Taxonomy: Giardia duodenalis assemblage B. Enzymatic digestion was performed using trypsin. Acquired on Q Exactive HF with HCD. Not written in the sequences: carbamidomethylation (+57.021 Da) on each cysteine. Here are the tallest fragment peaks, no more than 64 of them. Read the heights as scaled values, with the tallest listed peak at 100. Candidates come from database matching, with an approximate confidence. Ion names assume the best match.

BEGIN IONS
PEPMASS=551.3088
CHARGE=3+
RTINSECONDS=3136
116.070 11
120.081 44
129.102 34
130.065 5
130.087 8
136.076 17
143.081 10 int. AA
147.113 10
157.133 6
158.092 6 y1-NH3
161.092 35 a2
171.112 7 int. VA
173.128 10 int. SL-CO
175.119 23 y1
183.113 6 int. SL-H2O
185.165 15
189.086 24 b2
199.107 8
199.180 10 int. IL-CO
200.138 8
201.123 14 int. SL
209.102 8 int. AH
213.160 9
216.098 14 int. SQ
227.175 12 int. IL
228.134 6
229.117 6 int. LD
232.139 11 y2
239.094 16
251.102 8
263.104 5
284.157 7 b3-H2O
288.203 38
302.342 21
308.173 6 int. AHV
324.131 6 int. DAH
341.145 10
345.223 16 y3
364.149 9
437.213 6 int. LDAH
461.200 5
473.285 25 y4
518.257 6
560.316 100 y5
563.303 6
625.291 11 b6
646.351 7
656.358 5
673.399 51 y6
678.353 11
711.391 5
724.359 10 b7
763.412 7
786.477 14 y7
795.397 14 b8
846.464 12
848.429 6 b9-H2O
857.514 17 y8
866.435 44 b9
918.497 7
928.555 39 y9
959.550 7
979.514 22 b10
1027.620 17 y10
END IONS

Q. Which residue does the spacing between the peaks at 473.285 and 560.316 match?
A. Gap of 87.031 observed, consistent with residue mass 87.032 for serine (S).

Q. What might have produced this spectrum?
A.
* TSLDAHVAAILSQLGR | very strong, 99%